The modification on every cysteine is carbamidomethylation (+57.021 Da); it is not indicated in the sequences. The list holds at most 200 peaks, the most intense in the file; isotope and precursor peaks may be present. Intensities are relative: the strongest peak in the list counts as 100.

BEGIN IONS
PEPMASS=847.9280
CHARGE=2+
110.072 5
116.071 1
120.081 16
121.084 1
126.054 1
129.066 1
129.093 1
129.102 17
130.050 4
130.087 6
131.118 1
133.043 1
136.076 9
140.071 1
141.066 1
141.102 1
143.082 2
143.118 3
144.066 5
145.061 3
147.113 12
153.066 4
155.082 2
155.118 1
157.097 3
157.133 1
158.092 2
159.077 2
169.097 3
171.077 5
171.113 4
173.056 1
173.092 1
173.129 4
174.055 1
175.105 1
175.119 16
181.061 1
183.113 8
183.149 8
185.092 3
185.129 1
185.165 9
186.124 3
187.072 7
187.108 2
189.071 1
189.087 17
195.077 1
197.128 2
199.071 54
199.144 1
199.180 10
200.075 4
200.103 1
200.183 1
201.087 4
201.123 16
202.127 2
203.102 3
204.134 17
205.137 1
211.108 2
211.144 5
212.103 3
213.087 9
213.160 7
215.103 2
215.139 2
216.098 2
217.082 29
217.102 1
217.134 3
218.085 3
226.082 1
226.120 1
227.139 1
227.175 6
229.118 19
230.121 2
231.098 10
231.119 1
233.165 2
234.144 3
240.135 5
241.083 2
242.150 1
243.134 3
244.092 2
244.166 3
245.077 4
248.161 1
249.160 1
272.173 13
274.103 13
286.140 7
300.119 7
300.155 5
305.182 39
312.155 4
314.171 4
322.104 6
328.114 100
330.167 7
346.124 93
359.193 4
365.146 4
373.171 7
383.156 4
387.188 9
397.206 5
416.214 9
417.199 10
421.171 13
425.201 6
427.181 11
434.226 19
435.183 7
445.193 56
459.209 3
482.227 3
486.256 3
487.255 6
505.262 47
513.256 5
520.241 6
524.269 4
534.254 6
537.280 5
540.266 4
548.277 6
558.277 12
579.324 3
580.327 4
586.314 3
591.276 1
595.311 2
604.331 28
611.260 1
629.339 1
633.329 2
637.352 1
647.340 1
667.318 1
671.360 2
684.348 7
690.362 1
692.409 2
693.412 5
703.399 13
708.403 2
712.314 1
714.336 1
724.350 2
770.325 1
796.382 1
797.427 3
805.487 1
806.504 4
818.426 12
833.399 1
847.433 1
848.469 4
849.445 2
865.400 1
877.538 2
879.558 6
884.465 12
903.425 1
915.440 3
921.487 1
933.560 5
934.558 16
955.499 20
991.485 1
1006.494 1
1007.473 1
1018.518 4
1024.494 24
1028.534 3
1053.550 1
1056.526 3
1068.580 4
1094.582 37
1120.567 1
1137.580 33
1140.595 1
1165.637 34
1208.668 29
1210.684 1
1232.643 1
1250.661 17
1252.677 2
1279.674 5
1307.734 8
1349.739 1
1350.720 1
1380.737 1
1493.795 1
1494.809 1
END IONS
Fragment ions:
b3-H2O: 328.114
b3: 346.124
b4: 445.193
b2-H2O: 199.071
y3: 305.182
y10: 1137.580
b2: 217.082
y9: 1024.494
int. EV: 229.118
y4: 434.226
y11: 1250.661
y2: 204.134
y1-H2O: 129.102
a2: 189.087
int. EV-CO: 201.123
b5: 558.277
y1: 147.113
b4-H2O: 427.181
int. IL-CO: 199.180
y4-NH3: 417.199
int. TE: 231.098
int. TE-H2O: 213.087
y4-H2O: 416.214
int. VI-CO: 185.165
int. VI: 213.160
int. TEV: 330.167
int. IL: 227.175
y1-NH3: 130.087
int. TEV-H2O: 312.155
int. DVV: 314.171
b5-H2O: 540.266
b2-H2O isotope: 200.075
y2-H2O: 186.124
b2 isotope: 218.085
int. TE-CO: 203.102
int. EV-H2O: 211.108
int. TG: 159.077
int. EV-CO isotope: 202.127
int. EV isotope: 230.121
y2-NH3: 187.108
int. DV: 215.103
b6: 671.360
y9-NH3: 1007.473
y12: 1349.739
y11-H2O: 1232.643
int. VV: 199.144
int. TG-H2O: 141.066
y2 isotope: 205.137
int. IL-CO isotope: 200.183
Interpretation: DTEVILW[+3.9949]DVVSETGK
Confidence in the match: 0.85
Modified residues: oxidation to kynurenine on W7; Precursor error: +0.2 ppm; Backbone bonds with an ion: 9 of 14; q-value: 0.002; Residues whose order the peaks leave open: D1-T2, W7-S11

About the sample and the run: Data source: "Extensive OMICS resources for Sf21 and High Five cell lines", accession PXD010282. Species listed for the study: Spodoptera frugiperda and Trichoplusia ni. Conditions of this sample: strain: Sf21; material: cells; extract: tryptic peptides, high pH reversed-phase prefractionated; method: MaxQuant Andromeda peak list, HCD FTMS. Cleaved with trypsin. The software merged each recognised isotope cluster into one peak at charge 1.